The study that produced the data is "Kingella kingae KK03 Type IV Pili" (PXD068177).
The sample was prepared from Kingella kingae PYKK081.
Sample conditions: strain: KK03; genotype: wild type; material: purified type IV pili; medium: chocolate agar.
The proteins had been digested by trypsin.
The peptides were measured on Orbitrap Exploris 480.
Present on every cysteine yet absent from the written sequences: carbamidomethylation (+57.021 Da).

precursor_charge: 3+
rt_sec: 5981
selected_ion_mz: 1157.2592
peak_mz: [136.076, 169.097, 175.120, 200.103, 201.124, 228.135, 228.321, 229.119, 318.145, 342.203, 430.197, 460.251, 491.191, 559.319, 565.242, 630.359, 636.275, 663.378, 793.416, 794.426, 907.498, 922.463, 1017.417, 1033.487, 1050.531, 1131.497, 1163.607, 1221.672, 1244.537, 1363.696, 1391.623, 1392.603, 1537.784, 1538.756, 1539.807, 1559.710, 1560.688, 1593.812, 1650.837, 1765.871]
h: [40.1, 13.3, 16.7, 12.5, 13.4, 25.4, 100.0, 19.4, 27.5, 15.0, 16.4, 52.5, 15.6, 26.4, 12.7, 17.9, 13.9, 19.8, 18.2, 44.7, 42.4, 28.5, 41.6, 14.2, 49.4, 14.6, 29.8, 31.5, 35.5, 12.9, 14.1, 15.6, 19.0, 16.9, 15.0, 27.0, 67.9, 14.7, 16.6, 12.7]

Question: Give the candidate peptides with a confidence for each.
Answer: {"DLLIAHMLSNLNSDINITEAQIQEYAVNAQK": 0.99}

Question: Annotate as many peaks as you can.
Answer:
y4	460.251
y5	559.319
y6	630.359
y7	793.416
y8	922.463
y9	1050.531
y10	1163.607
b2	229.119
b3	342.203
b6	663.378
b7	794.426
b8	907.498
b11	1221.672
b14	1537.784
b15	1650.837
y9-NH3	1033.487
a2	201.124
int. AQ	200.103
int. NL	228.135
int. LNSD	430.197
Imm-Y	136.076